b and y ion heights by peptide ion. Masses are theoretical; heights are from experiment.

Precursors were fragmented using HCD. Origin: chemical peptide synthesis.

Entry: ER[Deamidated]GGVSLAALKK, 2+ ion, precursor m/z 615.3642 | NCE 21
147.113 15 y1
275.208 12 y2
287.135 34 b2
344.156 3 b3
388.292 4 y3
401.178 3 b4
459.329 9 y4
472.300 12 y10++
500.246 8 b5
530.366 9 y5
550.843 23 y11++
643.450 6 y6
730.482 33 y7
829.551 3 y8
842.437 3 b9
886.572 9 y9
943.594 100 y10

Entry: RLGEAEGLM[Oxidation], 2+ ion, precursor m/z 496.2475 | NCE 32
166.053 100 y1
270.192 2 b2
279.137 10 y2
328.672 1 b6++
336.159 4 y3
357.182 2 b7++
456.257 10 b4
527.294 9 b5
656.336 21 b6
713.358 56 b7
826.442 53 b8

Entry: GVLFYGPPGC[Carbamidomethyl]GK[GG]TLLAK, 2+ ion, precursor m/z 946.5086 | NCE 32
147.113 16 y1
157.097 20 b2
218.150 18 y2
270.181 100 b3
331.234 11 y3
417.250 14 b4
444.318 6 y4
545.366 10 y5
579.819 20 y10++
580.313 8 b5
628.345 85 y11++
656.856 21 y12++
738.387 8 y13++
844.525 10 y7
1004.556 7 y8
1061.577 17 y9
1158.630 59 y10
1255.683 78 y11
1312.704 78 y12
1475.767 19 y13